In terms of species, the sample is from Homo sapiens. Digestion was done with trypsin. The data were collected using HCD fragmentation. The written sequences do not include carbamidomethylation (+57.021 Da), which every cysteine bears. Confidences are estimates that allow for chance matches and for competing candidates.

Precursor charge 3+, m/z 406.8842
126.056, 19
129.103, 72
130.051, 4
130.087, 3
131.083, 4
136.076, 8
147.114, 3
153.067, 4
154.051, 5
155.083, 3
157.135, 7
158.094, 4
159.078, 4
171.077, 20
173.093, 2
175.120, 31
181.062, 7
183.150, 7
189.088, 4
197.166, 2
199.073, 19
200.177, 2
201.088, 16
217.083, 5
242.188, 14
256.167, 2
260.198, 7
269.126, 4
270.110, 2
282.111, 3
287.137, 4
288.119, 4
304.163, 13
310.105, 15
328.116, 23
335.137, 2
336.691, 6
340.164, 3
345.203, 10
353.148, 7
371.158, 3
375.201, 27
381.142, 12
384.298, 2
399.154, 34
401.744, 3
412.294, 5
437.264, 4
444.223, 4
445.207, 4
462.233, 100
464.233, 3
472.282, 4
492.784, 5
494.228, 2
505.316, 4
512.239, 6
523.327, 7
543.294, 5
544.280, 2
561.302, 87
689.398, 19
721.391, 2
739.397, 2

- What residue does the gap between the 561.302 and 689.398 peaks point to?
  The observed gap, 128.096, agrees with the residue mass of lysine (K), 128.095.

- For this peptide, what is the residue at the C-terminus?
  R = arginine.

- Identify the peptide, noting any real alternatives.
  ESEALKVSAER (confidence 0.99)

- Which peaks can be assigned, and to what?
  y(1) = 175.120 | y(2) = 304.163 | y(3) = 375.201 | y(4) = 462.233 | y(5) = 561.302 | y(6) = 689.398 | y(6)^2 = 345.203 | y(7)^2 = 401.744 | y(8)^2 = 437.264 | b(2) = 217.083 | y(1)-17 = 158.094 | y(2)-17 = 287.137 | y(4)-18 = 444.223 | y(4)-17 = 445.207 | y(5)-18 = 543.294 | y(5)-17 = 544.280 | y(6)-17^2 = 336.691 | y(9)-18^2 = 492.784 | b(2)-18 = 199.073 | b(3)-18 = 328.116 | b(4)-18 = 399.154 | b(5)-18 = 512.239 | b(7)-18 = 739.397 | a(2) = 189.088 | SA-28 internal = 131.083 | SA internal = 159.078 | EA-28 internal = 173.093 | EA internal = 201.088 | LK internal = 242.188 | SEA-18 internal = 270.110 | SEA internal = 288.119 | ALKV internal = 412.294

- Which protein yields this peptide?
  Catenin alpha-3 (CTNNA3, Q9UI47), residues 97 to 107.

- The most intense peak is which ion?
  It is y(4) at m/z 462.233: the last 4 residues (SAER), charge 1+.

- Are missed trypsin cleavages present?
  Total missed: 1 (after K6).